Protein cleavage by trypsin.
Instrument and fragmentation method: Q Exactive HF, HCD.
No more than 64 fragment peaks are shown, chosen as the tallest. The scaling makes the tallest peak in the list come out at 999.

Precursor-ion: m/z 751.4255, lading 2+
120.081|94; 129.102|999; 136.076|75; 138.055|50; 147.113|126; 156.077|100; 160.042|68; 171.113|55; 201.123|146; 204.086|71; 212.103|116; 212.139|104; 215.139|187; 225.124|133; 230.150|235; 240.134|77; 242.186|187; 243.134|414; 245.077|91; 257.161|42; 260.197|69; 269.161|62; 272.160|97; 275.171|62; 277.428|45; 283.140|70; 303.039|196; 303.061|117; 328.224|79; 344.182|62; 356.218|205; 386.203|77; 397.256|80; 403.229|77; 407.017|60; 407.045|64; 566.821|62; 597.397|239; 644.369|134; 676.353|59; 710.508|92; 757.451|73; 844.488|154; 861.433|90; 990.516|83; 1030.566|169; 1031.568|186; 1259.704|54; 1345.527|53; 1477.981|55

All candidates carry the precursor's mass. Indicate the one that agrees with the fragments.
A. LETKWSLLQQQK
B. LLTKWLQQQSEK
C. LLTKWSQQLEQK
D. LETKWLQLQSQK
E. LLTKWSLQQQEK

It is A, LETKWSLLQQQK. Count the b and y ions that match: 10 for A, 2 for B, 3 for C, 7 for D and 2 for E.

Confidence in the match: very high, 99%
Peak annotations:
ion	m/z
y1-H2O	129.10
b2	243.13
a2	215.14
y8+i	1031.57
y8	1030.57
y7	844.49
y5	644.37
b2-H2O	225.12
y1	147.11
y3	403.23
y3-NH3	386.20
y6	757.45
b3	344.18
y2	275.17
y10	1259.70
y2-H2O	257.16